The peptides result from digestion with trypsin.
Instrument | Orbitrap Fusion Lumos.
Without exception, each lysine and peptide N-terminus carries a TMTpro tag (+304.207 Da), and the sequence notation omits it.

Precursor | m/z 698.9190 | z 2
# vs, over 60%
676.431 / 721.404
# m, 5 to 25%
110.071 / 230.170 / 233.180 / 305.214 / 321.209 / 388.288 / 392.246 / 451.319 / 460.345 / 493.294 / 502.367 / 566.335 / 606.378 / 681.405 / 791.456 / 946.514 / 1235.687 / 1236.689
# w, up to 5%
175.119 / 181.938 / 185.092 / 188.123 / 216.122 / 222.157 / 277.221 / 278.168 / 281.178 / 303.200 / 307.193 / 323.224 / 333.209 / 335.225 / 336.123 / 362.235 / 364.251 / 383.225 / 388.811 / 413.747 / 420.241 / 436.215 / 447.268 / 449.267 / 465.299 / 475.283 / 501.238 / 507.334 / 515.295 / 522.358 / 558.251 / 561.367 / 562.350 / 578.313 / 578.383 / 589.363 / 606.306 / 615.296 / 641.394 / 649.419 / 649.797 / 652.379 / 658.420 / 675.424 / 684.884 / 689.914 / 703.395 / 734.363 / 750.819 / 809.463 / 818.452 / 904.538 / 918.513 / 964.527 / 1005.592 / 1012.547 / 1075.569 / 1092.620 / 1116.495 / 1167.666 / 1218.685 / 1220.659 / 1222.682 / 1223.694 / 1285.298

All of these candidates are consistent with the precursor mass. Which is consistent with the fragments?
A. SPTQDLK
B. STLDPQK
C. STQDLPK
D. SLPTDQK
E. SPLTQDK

B; STLDPQK. Compare the matched b and y ions: 4 for A, 11 for B, 6 for C, 5 for D and 4 for E.

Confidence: 0.99
Assignments: y3+ at 676.431, b4+ at 721.404, y1+ at 451.319, tag ion at 305.214, b2+ at 493.294, b1+ at 392.246, b3+ at 606.378, y4+ at 791.456, b6+ at 946.514, a3+ at 578.383, b2-H2O+ at 475.283, parent-H2O++ at 689.914, y6+ at 1005.592, b4-H2O+ at 703.395, a2+ at 465.299, y3-H2O+ at 658.420, y5+ at 904.538, a1+ at 364.251, y2-NH3+ at 562.350, y2-H2O+ at 561.367, b5+ at 818.452